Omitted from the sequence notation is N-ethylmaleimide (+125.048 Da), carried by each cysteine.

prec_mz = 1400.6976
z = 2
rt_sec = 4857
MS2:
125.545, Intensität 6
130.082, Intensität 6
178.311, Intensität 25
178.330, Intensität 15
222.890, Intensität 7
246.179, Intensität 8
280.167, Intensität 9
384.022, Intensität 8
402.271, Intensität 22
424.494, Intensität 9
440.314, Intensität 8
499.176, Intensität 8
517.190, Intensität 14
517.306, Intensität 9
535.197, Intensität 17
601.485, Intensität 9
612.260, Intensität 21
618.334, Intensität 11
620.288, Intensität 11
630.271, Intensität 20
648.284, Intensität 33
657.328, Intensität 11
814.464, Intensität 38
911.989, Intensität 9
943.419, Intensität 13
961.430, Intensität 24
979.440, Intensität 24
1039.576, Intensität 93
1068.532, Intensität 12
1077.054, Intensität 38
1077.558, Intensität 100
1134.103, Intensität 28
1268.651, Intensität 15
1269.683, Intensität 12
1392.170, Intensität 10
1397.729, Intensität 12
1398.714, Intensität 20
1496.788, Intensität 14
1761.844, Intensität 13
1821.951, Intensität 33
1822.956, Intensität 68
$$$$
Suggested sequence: SGSTSDLPSFPLDVETQPQPVTDGVVK
Posterior probability: 90%
Alternatives: none found
Elemental formula: C122H194N30O45
Monoisotopic mass: 2799.3814 Da
Error: -0.3 ppm
Bonds covered: 11 of 26
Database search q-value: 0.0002
Observed mass: 2799.381 Da
Order not fixed by the main ion series: S1-D6, P8-F10, P11-D13, E15-Q17, P18-Q19, P20-V21, G24-V25, V26-K27
Peaks accounted for:
| m/z | ion |
|---|---|
| 246.179 | y2 |
| 402.271 | y4 |
| 517.190 | b6-H2O |
| 517.306 | y5 |
| 535.197 | b6 |
| 618.334 | y6 |
| 620.288 | a7 |
| 630.271 | b7-H2O |
| 648.284 | b7 |
| 814.464 | y8 |
| 961.430 | b10-H2O |
| 979.440 | b10 |
| 1039.576 | y10 |
| 1068.532 | y20-NH3²⁺ |
| 1077.054 | y20²⁺ |
| 1392.170 | precursor-NH3²⁺ |
| 1397.729 | y13 |
| 1496.788 | y14 |
| 1761.844 | b17 |
| 1821.951 | y17 |
| 1822.956 | y17 M+1 |

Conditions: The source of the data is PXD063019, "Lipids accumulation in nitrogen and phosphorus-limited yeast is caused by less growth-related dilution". Organisms in this study: Yarrowia lipolytica and Rhodotorula toruloides. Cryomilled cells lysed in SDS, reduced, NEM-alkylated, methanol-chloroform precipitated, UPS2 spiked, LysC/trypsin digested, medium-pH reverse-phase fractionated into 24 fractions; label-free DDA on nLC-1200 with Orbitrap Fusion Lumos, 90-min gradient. Sample conditions: strain: IFO0880; material: cells; method: label-free data-dependent acquisition, Orbitrap Fusion Lumos. Cleavage enzyme: trypsin. How were the ions fragmented? By HCD.